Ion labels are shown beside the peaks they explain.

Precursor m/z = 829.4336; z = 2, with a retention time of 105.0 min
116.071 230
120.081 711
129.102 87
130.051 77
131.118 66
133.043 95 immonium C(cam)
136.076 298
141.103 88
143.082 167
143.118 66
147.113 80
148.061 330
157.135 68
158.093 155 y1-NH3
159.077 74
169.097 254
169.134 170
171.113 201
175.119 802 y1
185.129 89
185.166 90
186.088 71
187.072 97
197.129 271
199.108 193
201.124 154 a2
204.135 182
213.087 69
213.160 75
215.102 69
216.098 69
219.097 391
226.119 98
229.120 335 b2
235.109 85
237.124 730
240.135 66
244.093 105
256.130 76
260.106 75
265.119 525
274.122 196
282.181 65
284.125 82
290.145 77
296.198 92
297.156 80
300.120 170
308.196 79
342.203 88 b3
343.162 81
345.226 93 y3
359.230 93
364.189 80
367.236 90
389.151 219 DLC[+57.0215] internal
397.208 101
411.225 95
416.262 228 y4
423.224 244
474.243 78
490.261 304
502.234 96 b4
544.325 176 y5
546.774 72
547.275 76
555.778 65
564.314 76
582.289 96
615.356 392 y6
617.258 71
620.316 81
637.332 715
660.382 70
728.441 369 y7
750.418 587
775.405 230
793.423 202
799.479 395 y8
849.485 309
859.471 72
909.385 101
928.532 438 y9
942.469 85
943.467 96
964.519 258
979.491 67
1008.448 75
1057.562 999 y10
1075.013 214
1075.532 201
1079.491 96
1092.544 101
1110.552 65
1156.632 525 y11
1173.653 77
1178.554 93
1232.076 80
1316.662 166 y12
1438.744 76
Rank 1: LDLC[+57.0215]VEEALAQAGLR, 0.99
Calculated monoisotopic mass: 1656.8505 Da
Error: +1.3 ppm
Backbone bonds with an ion: 12 of 14
Source protein: tRNA N6-adenosine threonylcarbamoyltransferase (tsaD, A1B3J6)
Protein positions: 59-73
Organism: Paracoccus denitrificans
Residues whose order the peaks leave open: L1-D2, G13-L14

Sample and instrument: Organism: Paracoccus denitrificans PD1222. Experimental condition: strain: PD1222; material: cells; time: mid-exponential phase; extract: SDS lysate, tryptic peptides (SP3). Proteins were cut into peptides with trypsin. Measurements were performed with Q Exactive as the instrument.